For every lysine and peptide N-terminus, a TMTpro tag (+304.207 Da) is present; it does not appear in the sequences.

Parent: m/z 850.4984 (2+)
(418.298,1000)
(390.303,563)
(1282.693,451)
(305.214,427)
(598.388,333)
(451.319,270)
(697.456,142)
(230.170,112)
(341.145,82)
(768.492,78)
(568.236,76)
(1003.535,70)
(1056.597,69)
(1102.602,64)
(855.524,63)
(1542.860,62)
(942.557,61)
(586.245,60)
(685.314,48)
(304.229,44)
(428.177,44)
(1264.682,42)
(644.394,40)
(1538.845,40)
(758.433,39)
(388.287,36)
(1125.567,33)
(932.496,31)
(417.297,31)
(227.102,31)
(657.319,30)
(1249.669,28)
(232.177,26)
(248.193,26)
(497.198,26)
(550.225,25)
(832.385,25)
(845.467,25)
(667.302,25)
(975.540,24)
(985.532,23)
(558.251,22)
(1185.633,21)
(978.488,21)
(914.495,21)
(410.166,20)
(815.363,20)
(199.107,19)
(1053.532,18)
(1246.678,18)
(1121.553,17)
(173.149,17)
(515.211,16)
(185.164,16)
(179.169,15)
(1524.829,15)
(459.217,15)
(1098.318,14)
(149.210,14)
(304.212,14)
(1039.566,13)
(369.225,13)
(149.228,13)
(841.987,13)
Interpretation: IPENSSAVFK, firm, 99%
Modifications: only the fixed ones
Share of listed intensity explained: 81%
Bonds covered: 9 of 9
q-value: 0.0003
Precursor neutral mass: 1698.982 Da
Peak assignments: 418.298 b1; 390.303 a1; 1282.693 y9; 305.214 intact tag; 598.388 y2; 451.319 y1; 697.456 y3; 341.145 int. PEN; 768.492 y4; 1003.535 b7; 1056.597 y7; 1102.602 b8; 855.524 y5; 942.557 y6; 586.245 int. PENSSA; 428.177 int. PENS; 1264.682 y9-H2O; 644.394 b3; 758.433 b4; 932.496 b6; 227.102 int. PE; 1249.669 b9; 845.467 b5; 975.540 a7; 985.532 b7-H2O; 1185.633 y8; 914.495 b6-H2O; 199.107 int. PE-CO; 515.211 int. PENSS; 1039.566 y7-NH3; 841.987 precursor-NH3++

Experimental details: Source organism: Mus musculus. Proteins were subjected to digestion with trypsin. The instrument in this experiment was Orbitrap Fusion Lumos.